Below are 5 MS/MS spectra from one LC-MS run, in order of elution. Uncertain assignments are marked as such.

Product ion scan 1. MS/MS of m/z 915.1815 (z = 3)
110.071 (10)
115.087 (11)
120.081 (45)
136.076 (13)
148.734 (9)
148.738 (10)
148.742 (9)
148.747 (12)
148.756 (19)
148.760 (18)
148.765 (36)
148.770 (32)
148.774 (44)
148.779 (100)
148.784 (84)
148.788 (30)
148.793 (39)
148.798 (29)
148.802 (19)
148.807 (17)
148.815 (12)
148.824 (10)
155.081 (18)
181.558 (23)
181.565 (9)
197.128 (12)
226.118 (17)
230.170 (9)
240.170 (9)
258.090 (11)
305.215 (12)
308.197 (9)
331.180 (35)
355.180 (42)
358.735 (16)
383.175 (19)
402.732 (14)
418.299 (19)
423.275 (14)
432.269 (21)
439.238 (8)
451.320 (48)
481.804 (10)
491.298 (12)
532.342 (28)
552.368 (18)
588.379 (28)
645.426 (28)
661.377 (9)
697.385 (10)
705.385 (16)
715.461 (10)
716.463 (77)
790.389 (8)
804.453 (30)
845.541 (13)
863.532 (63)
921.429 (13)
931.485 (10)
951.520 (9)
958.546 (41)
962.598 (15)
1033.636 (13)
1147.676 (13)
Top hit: (tmtpro)-LNLAFVANLFNTYPC(cam)LHK(tmtpro)
How sure: secure, 99%
Error: +1.8 ppm
Interpreted peaks:
110.071 (10) (immonium H)
115.087 (11) (unassigned)
120.081 (45) (immonium F)
136.076 (13) (immonium Y)
148.734 (9) (unassigned)
148.738 (10) (unassigned)
148.742 (9) (unassigned)
148.747 (12) (unassigned)
148.756 (19) (unassigned)
148.760 (18) (unassigned)
148.765 (36) (unassigned)
148.770 (32) (unassigned)
148.774 (44) (unassigned)
148.779 (100) (unassigned)
148.784 (84) (unassigned)
148.788 (30) (unassigned)
148.793 (39) (unassigned)
148.798 (29) (unassigned)
148.802 (19) (unassigned)
148.807 (17) (unassigned)
148.815 (12) (unassigned)
148.824 (10) (unassigned)
155.081 (18) (unassigned)
181.558 (23) (unassigned)
181.565 (9) (unassigned)
197.128 (12) (unassigned)
226.118 (17) (unassigned)
230.170 (9) (unassigned)
240.170 (9) (unassigned)
258.090 (11) (unassigned)
305.215 (12) (cleaved tag)
308.197 (9) (unassigned)
331.180 (35) (unassigned)
355.180 (42) (unassigned)
358.735 (16) (unassigned)
383.175 (19) (unassigned)
402.732 (14) (unassigned)
418.299 (19) (b1)
423.275 (14) (unassigned)
432.269 (21) (unassigned)
439.238 (8) (unassigned)
451.320 (48) (y1)
481.804 (10) (unassigned)
491.298 (12) (unassigned)
532.342 (28) (b2)
552.368 (18) (unassigned)
588.379 (28) (y2)
645.426 (28) (b3)
661.377 (9) (unassigned)
697.385 (10) (unassigned)
705.385 (16) (unassigned)
715.461 (10) (unassigned)
716.463 (77) (b4)
790.389 (8) (unassigned)
804.453 (30) (unassigned)
845.541 (13) (unassigned)
863.532 (63) (b5)
921.429 (13) (unassigned)
931.485 (10) (unassigned)
951.520 (9) (unassigned)
958.546 (41) (y5)
962.598 (15) (b6)
1033.636 (13) (b7)
1147.676 (13) (b8)

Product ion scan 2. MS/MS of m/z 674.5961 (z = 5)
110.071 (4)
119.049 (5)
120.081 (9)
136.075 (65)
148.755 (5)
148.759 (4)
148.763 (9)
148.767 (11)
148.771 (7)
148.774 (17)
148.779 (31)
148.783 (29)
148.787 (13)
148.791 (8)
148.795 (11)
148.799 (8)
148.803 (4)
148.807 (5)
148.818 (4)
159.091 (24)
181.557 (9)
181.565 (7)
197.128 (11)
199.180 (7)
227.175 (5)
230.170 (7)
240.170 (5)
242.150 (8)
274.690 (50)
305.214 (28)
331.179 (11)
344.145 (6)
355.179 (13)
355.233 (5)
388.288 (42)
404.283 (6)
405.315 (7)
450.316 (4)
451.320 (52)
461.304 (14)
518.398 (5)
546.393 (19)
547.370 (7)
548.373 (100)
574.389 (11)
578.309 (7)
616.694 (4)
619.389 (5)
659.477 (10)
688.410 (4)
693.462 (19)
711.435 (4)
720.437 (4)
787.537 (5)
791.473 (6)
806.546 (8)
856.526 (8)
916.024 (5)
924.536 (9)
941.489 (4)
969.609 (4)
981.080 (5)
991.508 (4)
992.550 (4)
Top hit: ATWK(tmtpro)SNYFLK(tmtpro)IIQLLDDYPK(tmtpro)
How sure: probable, 90%
Error: +2.2 ppm
Interpreted peaks:
110.071 (4) (unassigned)
119.049 (5) (unassigned)
120.081 (9) (immonium F)
136.075 (65) (immonium Y)
148.755 (5) (unassigned)
148.759 (4) (unassigned)
148.763 (9) (unassigned)
148.767 (11) (unassigned)
148.771 (7) (unassigned)
148.774 (17) (unassigned)
148.779 (31) (unassigned)
148.783 (29) (unassigned)
148.787 (13) (unassigned)
148.791 (8) (unassigned)
148.795 (11) (unassigned)
148.799 (8) (unassigned)
148.803 (4) (unassigned)
148.807 (5) (unassigned)
148.818 (4) (unassigned)
159.091 (24) (immonium W)
181.557 (9) (unassigned)
181.565 (7) (unassigned)
197.128 (11) (unassigned)
199.180 (7) (internal II-CO)
227.175 (5) (internal II)
230.170 (7) (unassigned)
240.170 (5) (unassigned)
242.150 (8) (internal IQ)
274.690 (50) (y2++)
305.214 (28) (cleaved tag)
331.179 (11) (a3)
344.145 (6) (internal LDD)
355.179 (13) (unassigned)
355.233 (5) (internal IIQ)
388.288 (42) (unassigned)
404.283 (6) (unassigned)
405.315 (7) (unassigned)
450.316 (4) (unassigned)
451.320 (52) (y1)
461.304 (14) (unassigned)
518.398 (5) (internal LK(tmtpro)-CO)
546.393 (19) (internal LK(tmtpro))
547.370 (7) (unassigned)
548.373 (100) (y2)
574.389 (11) (unassigned)
578.309 (7) (b7++)
616.694 (4) (b10+++)
619.389 (5) (internal WK(tmtpro))
659.477 (10) (internal LK(tmtpro)I)
688.410 (4) (unassigned)
693.462 (19) (internal FLK(tmtpro))
711.435 (4) (y3)
720.437 (4) (internal TWK(tmtpro))
787.537 (5) (internal K(tmtpro)IIQ)
791.473 (6) (b4)
806.546 (8) (internal FLK(tmtpro)I)
856.526 (8) (internal YFLK(tmtpro))
916.024 (5) (b10-NH3++)
924.536 (9) (b10++)
941.489 (4) (y5)
969.609 (4) (unassigned)
981.080 (5) (b11++)
991.508 (4) (unassigned)
992.550 (4) (b6)

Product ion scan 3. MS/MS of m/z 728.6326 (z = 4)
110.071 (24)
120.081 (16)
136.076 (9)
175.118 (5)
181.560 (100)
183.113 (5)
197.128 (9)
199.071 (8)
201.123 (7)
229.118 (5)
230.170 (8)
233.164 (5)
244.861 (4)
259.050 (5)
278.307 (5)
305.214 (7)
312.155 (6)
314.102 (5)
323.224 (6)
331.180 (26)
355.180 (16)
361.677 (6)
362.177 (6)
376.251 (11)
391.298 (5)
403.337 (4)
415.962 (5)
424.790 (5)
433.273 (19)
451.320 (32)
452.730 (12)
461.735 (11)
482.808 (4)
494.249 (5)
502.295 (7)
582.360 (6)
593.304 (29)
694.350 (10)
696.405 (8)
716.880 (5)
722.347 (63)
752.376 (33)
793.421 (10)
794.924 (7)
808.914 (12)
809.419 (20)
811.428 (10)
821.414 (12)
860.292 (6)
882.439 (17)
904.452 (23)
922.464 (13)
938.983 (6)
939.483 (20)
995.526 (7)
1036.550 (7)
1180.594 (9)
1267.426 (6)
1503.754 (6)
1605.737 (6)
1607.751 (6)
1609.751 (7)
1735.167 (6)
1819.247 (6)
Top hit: (tmtpro)-AGC(cam)EVTILFADLHAYLDNMK(tmtpro) with a sodium ion in place of a proton (+21.982 Da) (unlocalised)
How sure: probable, 90%
Interpreted peaks:
110.071 (24) (immonium H)
120.081 (16) (immonium F)
136.076 (9) (immonium Y)
175.118 (5) (unassigned)
181.560 (100) (unassigned)
183.113 (5) (internal VT-H2O)
197.128 (9) (unassigned)
199.071 (8) (unassigned)
201.123 (7) (internal VT)
229.118 (5) (internal EV)
230.170 (8) (unassigned)
233.164 (5) (unassigned)
244.861 (4) (unassigned)
259.050 (5) (unassigned)
278.307 (5) (unassigned)
305.214 (7) (cleaved tag)
312.155 (6) (unassigned)
314.102 (5) (unassigned)
323.224 (6) (unassigned)
331.180 (26) (unassigned)
355.180 (16) (unassigned)
361.677 (6) (unassigned)
362.177 (6) (unassigned)
376.251 (11) (b1)
391.298 (5) (unassigned)
403.337 (4) (unassigned)
415.962 (5) (unassigned)
424.790 (5) (unassigned)
433.273 (19) (b2)
451.320 (32) (y1)
452.730 (12) (unassigned)
461.735 (11) (unassigned)
482.808 (4) (unassigned)
494.249 (5) (unassigned)
502.295 (7) (unassigned)
582.360 (6) (y2)
593.304 (29) (b3)
694.350 (10) (a4)
696.405 (8) (y3)
716.880 (5) (unassigned)
722.347 (63) (b4)
752.376 (33) (unassigned)
793.421 (10) (y4-H2O)
794.924 (7) (unassigned)
808.914 (12) (unassigned)
809.419 (20) (unassigned)
811.428 (10) (y4)
821.414 (12) (b5)
860.292 (6) (unassigned)
882.439 (17) (y12++)
904.452 (23) (b6-H2O)
922.464 (13) (b6)
938.983 (6) (y13++)
939.483 (20) (unassigned)
995.526 (7) (y14++)
1036.550 (7) (unassigned)
1180.594 (9) (unassigned)
1267.426 (6) (unassigned)
1503.754 (6) (b11)
1605.737 (6) (unassigned)
1607.751 (6) (unassigned)
1609.751 (7) (unassigned)
1735.167 (6) (unassigned)
1819.247 (6) (unassigned)

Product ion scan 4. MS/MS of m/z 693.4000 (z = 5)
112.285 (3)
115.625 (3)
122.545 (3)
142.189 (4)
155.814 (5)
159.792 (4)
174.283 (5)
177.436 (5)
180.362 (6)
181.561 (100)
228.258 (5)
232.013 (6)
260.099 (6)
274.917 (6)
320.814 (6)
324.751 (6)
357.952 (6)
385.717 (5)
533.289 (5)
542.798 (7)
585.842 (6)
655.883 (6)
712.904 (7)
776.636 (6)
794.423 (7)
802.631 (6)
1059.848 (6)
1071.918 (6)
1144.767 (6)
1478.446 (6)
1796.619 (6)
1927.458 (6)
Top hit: (tmtpro)-AVQHC(cam)LALLNLTLQK(tmtpro)ENLFMDLLR picked at isotope +1
How sure: uncertain, 60%
Also possible: other, uncertain, 40%
Interpreted peaks:
112.285 (3) (unassigned)
115.625 (3) (unassigned)
122.545 (3) (unassigned)
142.189 (4) (unassigned)
155.814 (5) (unassigned)
159.792 (4) (unassigned)
174.283 (5) (unassigned)
177.436 (5) (unassigned)
180.362 (6) (unassigned)
181.561 (100) (unassigned)
228.258 (5) (unassigned)
232.013 (6) (unassigned)
260.099 (6) (unassigned)
274.917 (6) (unassigned)
320.814 (6) (unassigned)
324.751 (6) (unassigned)
357.952 (6) (unassigned)
385.717 (5) (unassigned)
533.289 (5) (unassigned)
542.798 (7) (b7++)
585.842 (6) (unassigned)
655.883 (6) (b9++)
712.904 (7) (b10++)
776.636 (6) (unassigned)
794.423 (7) (y6)
802.631 (6) (unassigned)
1059.848 (6) (unassigned)
1071.918 (6) (unassigned)
1144.767 (6) (unassigned)
1478.446 (6) (unassigned)
1796.619 (6) (unassigned)
1927.458 (6) (unassigned)

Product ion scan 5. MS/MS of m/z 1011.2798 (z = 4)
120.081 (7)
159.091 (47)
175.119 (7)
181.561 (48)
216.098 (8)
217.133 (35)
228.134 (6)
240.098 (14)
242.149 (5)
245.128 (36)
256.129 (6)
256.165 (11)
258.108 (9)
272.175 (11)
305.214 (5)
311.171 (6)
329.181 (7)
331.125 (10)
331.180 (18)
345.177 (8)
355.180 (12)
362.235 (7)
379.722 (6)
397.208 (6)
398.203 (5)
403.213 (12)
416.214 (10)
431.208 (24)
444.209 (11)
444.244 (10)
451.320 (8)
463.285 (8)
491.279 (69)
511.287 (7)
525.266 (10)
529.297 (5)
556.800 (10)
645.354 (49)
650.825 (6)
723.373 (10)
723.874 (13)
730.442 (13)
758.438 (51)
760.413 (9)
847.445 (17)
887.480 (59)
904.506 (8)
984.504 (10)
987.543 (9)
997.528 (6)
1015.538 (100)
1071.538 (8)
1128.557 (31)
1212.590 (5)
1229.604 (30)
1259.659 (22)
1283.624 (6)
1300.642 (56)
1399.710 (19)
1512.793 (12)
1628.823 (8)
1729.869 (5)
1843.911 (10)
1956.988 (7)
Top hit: (tmtpro)-GVGGPSQQVM(ox)TPQGRGTVAAAAAAATASIAGAPTQYPPGR picked at isotope +1
How sure: outside chance, 25%
Also possible: (tmtpro)-GVGGPSQQVMTPQGRGTVAAAAAAATASIAGAPTQYPP(ox)GR picked at isotope +1, outside chance, 10%; other, favoured, 65%
Interpreted peaks (top candidate):
120.081 (7) (unassigned)
159.091 (47) (unassigned)
175.119 (7) (y1)
181.561 (48) (unassigned)
216.098 (8) (unassigned)
217.133 (35) (unassigned)
228.134 (6) (unassigned)
240.098 (14) (unassigned)
242.149 (5) (unassigned)
245.128 (36) (unassigned)
256.129 (6) (unassigned)
256.165 (11) (unassigned)
258.108 (9) (unassigned)
272.175 (11) (unassigned)
305.214 (5) (cleaved tag)
311.171 (6) (unassigned)
329.181 (7) (unassigned)
331.125 (10) (unassigned)
331.180 (18) (unassigned)
345.177 (8) (unassigned)
355.180 (12) (unassigned)
362.235 (7) (b1)
379.722 (6) (unassigned)
397.208 (6) (unassigned)
398.203 (5) (unassigned)
403.213 (12) (unassigned)
416.214 (10) (unassigned)
431.208 (24) (unassigned)
444.209 (11) (unassigned)
444.244 (10) (unassigned)
451.320 (8) (unassigned)
463.285 (8) (unassigned)
491.279 (69) (unassigned)
511.287 (7) (unassigned)
525.266 (10) (unassigned)
529.297 (5) (unassigned)
556.800 (10) (unassigned)
645.354 (49) (unassigned)
650.825 (6) (unassigned)
723.373 (10) (unassigned)
723.874 (13) (unassigned)
730.442 (13) (unassigned)
758.438 (51) (unassigned)
760.413 (9) (unassigned)
847.445 (17) (unassigned)
887.480 (59) (b7)
904.506 (8) (unassigned)
984.504 (10) (unassigned)
987.543 (9) (a8)
997.528 (6) (b8-H2O)
1015.538 (100) (b8)
1071.538 (8) (unassigned)
1128.557 (31) (unassigned)
1212.590 (5) (unassigned)
1229.604 (30) (unassigned)
1259.659 (22) (unassigned)
1283.624 (6) (unassigned)
1300.642 (56) (unassigned)
1399.710 (19) (unassigned)
1512.793 (12) (unassigned)
1628.823 (8) (y17)
1729.869 (5) (unassigned)
1843.911 (10) (unassigned)
1956.988 (7) (unassigned)

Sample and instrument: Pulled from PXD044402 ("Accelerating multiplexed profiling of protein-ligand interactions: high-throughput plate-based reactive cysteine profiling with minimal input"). Sample organism: Homo sapiens. HEK293T lysate (10–20 µg) treated with compounds (50 µM, 1 h), DBIA probe labelling, SP3 one-pot digestion (Lys-C/trypsin), TMT 18-plex labelling, streptavidin enrichment of probe-labelled cysteine peptides, fractionation, Orbitrap Eclipse LC-MS/MS. Conditions of this sample: strain: HEK293T; material: cell lysate; extract: DBIA-labelled cysteine peptides, streptavidin enrichment. The proteins were cleaved with trypsin. Setup: Orbitrap Eclipse, HCD.